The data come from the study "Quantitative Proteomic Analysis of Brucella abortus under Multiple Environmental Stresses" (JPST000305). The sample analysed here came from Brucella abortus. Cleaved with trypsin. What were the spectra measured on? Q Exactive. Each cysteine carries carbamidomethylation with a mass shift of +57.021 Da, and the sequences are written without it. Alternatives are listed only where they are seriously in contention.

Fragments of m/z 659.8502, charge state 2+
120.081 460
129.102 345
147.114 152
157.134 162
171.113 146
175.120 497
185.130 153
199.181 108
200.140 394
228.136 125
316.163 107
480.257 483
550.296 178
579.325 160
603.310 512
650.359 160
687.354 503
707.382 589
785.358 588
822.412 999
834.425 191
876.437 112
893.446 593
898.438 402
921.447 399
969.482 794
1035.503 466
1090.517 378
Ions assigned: y10^2+ (603.31); y5 (687.35); y1 (175.12); y8 (1035.50); immonium F (120.08); y7 (921.45); y6 (834.43); y4 (550.30); b2 (171.11)
Best match: IGLNSFHFVER [99%]
Mods: none
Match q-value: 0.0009
Protein's organism: Brucella abortus
Precursor neutral mass: 1317.686 Da